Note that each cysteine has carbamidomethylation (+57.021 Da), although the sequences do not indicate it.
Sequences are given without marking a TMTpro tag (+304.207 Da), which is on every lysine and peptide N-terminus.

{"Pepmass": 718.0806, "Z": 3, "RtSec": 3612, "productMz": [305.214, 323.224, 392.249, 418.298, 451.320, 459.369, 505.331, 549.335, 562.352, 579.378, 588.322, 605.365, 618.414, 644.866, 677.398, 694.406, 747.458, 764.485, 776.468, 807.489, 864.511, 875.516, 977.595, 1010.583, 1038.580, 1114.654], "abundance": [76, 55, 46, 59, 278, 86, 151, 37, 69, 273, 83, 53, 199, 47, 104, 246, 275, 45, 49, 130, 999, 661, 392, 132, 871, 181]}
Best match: SLLEQYHLGLDQK, probability 0.99
Precursor error: +0.7 ppm | Intensity explained: 91% | Protein: Beta-glucuronidase (GUSB, P08236) | Residues: 564-576 | Order taken from the database: none
Peaks accounted for:
whole tag: 305.214
b1: 392.249
y1: 451.320
b2: 505.331
y2-NH3: 562.352
y2: 579.378
b7++: 588.322
b3: 618.414
b8++: 644.866
y3: 694.406
b4: 747.458
y4: 807.489
y5: 864.511
b5: 875.516
y6: 977.595
a6: 1010.583
b6: 1038.580
y7: 1114.654

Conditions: The biological material was derived from Homo sapiens. Experimental condition: run type: fraction series; extract: whole proteome (no phospho-enrichment); tmt channels: vehicle (DMSO) or ALK inhibitor (AL1), monoculture or coculture with fibroblasts, 4 replicates each; fraction: 18. Enzymatic digestion was performed using trypsin. The instrument in this experiment was Q Exactive.